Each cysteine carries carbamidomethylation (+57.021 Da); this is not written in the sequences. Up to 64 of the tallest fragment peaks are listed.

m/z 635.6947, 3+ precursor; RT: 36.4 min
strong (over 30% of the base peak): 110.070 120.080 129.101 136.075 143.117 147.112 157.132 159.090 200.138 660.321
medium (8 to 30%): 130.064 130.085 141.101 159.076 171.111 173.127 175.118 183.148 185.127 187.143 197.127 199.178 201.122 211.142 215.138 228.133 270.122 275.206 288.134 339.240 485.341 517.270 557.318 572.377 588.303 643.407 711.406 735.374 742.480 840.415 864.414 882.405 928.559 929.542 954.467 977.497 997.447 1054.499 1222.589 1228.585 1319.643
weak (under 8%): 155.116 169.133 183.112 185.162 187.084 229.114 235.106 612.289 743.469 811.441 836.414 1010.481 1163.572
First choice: GIIAEHDGALWVASPLKK
Confidence in the match: confident
Mods: none | Chemical formula: C88H141N23O24 | Precursor mass error: +5.4 ppm | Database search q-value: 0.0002 | Measured neutral mass: 1904.062 Da
Interpreted peaks:
imm H: 110.070
y(1)-H2O: 129.101
y(1)-NH3: 130.085
a(2): 143.117
y(1): 147.112
imm W: 159.090
b(2): 171.111
y(2): 275.206
y(4): 485.341
y(5): 572.377
y(6): 643.407
y(13)++: 711.406
y(7): 742.480
y(15)++: 811.441
b(9): 864.414
y(8): 928.559
b(10): 977.497
b(11): 1163.572

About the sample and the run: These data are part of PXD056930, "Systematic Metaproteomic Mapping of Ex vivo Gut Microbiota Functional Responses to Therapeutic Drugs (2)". Conditions of this sample: organism: human gut metagenome; material: feces (ex vivo cultured gut microbiota). Peptides were generated by digestion with trypsin. The fragmentation method was HCD, and the measurements were made on Orbitrap Exploris 480.